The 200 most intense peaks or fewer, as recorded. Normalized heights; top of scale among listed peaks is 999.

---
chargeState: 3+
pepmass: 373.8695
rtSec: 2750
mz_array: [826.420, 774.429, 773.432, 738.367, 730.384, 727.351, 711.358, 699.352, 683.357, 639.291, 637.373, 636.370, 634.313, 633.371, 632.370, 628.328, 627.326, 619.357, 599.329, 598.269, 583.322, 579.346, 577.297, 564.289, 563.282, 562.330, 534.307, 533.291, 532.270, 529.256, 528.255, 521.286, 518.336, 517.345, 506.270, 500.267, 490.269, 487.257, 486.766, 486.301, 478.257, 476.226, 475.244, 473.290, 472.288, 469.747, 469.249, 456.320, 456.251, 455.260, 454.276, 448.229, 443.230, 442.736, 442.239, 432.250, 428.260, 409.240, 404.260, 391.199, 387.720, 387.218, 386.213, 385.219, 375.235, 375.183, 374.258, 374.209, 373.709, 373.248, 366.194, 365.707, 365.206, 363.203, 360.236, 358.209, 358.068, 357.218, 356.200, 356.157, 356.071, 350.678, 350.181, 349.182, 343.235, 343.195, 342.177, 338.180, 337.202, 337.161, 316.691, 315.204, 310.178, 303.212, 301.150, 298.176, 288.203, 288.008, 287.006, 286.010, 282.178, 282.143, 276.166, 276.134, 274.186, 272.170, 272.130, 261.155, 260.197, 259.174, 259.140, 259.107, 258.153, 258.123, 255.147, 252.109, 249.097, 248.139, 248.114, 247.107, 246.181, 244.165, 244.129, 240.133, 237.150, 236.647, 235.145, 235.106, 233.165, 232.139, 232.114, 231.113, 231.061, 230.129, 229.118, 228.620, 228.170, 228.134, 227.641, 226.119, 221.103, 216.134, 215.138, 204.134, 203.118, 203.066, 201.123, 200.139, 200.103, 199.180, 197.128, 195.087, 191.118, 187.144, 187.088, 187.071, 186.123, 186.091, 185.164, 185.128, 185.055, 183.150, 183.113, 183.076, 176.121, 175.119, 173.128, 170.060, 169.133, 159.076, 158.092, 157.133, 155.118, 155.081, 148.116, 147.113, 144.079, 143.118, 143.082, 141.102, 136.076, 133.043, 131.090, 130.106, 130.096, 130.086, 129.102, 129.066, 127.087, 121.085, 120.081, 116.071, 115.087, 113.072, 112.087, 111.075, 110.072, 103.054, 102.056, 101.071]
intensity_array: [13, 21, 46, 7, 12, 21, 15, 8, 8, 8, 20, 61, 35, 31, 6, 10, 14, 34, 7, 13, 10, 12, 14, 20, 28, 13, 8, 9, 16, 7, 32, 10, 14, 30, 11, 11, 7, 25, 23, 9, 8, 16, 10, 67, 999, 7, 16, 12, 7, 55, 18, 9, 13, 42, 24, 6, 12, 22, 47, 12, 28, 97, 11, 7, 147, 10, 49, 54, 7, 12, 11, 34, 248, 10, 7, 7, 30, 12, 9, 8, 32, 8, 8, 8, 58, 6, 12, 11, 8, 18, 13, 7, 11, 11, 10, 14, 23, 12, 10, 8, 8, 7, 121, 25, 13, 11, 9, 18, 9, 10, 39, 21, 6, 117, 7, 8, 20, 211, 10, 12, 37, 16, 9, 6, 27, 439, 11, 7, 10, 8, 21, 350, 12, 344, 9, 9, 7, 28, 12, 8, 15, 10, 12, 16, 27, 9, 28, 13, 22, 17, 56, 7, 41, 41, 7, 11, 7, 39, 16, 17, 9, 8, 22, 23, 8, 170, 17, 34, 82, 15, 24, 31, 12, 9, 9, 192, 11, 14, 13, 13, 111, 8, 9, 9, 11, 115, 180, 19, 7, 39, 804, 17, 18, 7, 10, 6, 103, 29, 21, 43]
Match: FAQHGGIYVK
Probability correct: 0.95
PTMs: none
Monoisotopic mass: 1118.5873 Da
Matched intensity: 28%
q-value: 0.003
Precursor neutral mass: 1118.587 Da
Cleavage: one end was not made by the enzyme
Order not shown by the fragments: A2-Q3
Assignments: 120.081 is imm F, 147.113 is y(1), 129.102 is y(1)-H2O, 130.086 is y(1)-NH3, 136.076 is imm Y, 110.072 is imm H, 387.218 is y(7)(2+), 636.370 is y(6), 773.432 is y(7), 101.071 is imm Q, 442.736 is y(8)-NH3(2+), 191.118 is a(2), 121.085 is imm F isotope, 246.181 is y(2), 387.720 is y(7)(2+) isotope, 228.134 is internal GGI, 486.766 is y(9)(2+), 409.240 is y(3), 774.429 is y(7) isotope, 637.373 is y(6) isotope, 337.161 is internal AQH, 711.358 is b(7), 598.269 is b(6), 391.199 is internal GGIY, 579.346 is y(5), 310.178 is y(6)-NH3(2+), 130.106 is y(1)-H2O isotope, 131.090 is y(1)-NH3 isotope, 148.116 is y(1) isotope, 252.109 is internal HGG, 478.257 is y(9)-NH3(2+), 683.357 is a(7), 228.170 is y(2)-H2O, 111.075 is imm H isotope

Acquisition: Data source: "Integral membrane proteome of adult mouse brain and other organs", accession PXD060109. The material is from Mus musculus. Conditions of this sample: genotype: wild type; material: spleen; extract: integral membrane fraction (carbonate-extracted); time: adult. Digested with trypsin.